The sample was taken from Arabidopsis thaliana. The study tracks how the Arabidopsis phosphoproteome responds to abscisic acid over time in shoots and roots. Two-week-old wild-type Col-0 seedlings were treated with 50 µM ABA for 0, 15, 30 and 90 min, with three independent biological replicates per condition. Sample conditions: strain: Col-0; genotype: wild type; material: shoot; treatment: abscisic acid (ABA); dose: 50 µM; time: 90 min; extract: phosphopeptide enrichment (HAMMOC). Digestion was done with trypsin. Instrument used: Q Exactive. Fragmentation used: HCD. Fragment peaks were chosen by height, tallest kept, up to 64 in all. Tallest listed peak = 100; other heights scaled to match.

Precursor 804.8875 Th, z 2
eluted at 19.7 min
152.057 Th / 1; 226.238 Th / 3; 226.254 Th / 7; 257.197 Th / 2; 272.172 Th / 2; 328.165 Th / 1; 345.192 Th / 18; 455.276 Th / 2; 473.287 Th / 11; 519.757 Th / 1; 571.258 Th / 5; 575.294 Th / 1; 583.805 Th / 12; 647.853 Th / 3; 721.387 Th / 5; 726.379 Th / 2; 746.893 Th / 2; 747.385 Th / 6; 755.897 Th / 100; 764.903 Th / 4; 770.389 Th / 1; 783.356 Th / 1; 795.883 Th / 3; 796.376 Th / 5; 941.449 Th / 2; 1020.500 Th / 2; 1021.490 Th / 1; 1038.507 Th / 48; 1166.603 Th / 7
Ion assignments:
272.172: y2 +PR
770.389: y8
941.449: y10 +GN
1038.507: y11 +P
519.757: y11++
1166.603: y12 +K
583.805: y12++
647.853: y13++ +K
721.387: y14++ +F
1021.490: y11-NH3
575.294: y12-NH3++
345.192: b3-H3PO4
473.287: b4-H3PO4
755.897: precursor-H3PO4++
795.883: precursor-H2O++
796.376: precursor-NH3++
257.197: int. KK
Interpretation: S[Phospho]FKKPGNAQGGGQPR
Chance of being right: 99%
PTMs: phosphorylation on S1
Mass error: +2.2 ppm
Intensity explained: 86%
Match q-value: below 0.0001
Order not fixed by the main ion series: G6-N7, A8-Q13, P14-R15